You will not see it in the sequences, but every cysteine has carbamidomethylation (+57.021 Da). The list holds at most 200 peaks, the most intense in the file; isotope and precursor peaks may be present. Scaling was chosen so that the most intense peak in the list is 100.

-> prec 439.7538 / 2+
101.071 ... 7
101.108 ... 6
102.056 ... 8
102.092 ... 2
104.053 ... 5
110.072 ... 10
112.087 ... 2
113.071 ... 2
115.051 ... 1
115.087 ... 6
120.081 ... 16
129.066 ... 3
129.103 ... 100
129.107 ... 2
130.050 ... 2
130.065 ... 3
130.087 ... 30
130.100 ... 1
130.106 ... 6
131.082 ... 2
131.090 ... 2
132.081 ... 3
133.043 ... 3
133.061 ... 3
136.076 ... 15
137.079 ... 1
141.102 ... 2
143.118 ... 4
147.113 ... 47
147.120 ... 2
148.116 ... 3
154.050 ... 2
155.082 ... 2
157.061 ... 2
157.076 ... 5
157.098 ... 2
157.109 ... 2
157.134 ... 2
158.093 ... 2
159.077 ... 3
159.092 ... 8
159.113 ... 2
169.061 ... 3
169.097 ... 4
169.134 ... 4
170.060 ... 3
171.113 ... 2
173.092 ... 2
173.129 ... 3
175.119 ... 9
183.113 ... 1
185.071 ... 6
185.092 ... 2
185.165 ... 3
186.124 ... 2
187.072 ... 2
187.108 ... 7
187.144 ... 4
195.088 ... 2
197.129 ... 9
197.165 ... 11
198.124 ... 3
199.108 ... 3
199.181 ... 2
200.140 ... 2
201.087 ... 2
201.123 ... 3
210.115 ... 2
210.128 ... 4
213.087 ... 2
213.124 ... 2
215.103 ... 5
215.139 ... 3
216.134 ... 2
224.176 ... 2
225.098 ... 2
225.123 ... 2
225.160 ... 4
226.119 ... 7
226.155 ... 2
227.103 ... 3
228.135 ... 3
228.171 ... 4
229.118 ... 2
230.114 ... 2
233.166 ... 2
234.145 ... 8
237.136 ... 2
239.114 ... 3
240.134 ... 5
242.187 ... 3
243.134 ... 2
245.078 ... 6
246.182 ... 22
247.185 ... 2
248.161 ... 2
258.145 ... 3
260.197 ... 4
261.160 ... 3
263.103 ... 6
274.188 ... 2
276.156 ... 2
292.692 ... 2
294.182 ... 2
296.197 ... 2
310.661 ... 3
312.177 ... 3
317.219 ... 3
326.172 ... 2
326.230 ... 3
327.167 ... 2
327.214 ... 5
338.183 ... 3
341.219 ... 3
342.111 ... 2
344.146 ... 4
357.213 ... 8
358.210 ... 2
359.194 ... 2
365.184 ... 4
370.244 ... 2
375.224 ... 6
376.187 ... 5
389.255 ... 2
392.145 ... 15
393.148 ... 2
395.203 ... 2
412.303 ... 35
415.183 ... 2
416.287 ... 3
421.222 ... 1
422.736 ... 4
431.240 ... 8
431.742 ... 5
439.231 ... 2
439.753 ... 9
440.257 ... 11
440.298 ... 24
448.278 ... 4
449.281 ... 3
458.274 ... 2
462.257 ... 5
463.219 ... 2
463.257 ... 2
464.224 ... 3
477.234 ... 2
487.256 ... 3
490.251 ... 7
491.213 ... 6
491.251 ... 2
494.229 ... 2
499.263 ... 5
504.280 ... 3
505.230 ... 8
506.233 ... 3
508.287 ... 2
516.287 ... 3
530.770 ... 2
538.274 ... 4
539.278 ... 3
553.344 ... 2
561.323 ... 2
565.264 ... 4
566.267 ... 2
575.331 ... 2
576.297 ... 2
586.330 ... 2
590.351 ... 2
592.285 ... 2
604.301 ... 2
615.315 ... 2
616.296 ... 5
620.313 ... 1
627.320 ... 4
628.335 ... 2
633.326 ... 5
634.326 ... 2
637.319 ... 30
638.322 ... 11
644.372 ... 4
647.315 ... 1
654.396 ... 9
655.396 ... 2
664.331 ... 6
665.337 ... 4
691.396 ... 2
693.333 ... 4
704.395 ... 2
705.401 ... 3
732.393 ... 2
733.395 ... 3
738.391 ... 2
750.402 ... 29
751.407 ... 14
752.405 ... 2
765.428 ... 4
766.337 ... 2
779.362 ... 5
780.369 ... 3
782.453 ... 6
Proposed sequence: KLFDEVK
P(correct): 99%
Chemical formula: C41H67N9O12; Calculated mass: 877.4909 Da; Cleavages seen: 6 of 6; Neutral mass: 877.493 Da; Residues the ladder does not order: none
Peak assignments:
* 129.103 = y1-H2O
* 147.113 = y1
* 130.087 = y1-NH3
* 637.319 = y5
* 750.402 = y6
* 246.182 = y2
* 120.081 = immonium F
* 392.145 = int. FDE
* 751.407 = y6 isotope
* 638.322 = y5 isotope
* 439.753 = parent 2+
* 505.230 = int. LFDE
* 431.240 = parent-NH3 2+
* 357.213 = y3-H2O
* 102.056 = immonium E
* 490.251 = y4
* 101.108 = a1
* 491.213 = int. FDEV
* 375.224 = y3
* 616.296 = b5-NH3
* 376.187 = int. LFD
* 633.326 = b5
* 431.742 = parent-NH3 2+ isotope
* 344.146 = int. DEV
* 225.160 = b2-NH3
* 228.171 = y2-H2O
* 242.187 = b2
* 504.280 = b4
* 506.233 = int. LFDE isotope
* 148.116 = y1 isotope
* 487.256 = b4-NH3
* 393.148 = int. FDE isotope
* 752.405 = y6 2nd isotope
* 247.185 = y2 isotope
* 732.393 = b6
* 634.326 = b5 isotope
* 224.176 = b2-H2O
* 704.395 = a6
* 615.315 = b5-H2O
* 389.255 = b3
* 491.251 = y4 isotope
Apparently also in the isolation window: VDVAEMSK [z=2] - b2 215.103, y2 234.145, y3 365.184, y4 494.229, y5 565.264, y6 664.331, y7 779.362

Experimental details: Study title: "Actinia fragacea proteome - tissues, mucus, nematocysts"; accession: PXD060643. Sample species: Actinia fragacea. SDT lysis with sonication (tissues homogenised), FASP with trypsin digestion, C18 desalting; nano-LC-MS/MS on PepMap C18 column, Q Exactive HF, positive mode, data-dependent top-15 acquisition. Experimental condition: extract: SDT buffer protein extract, trypsin digest. Enzymatic digestion was performed using trypsin. The mass spectrometer used was Q Exactive HF, with HCD as the fragmentation method.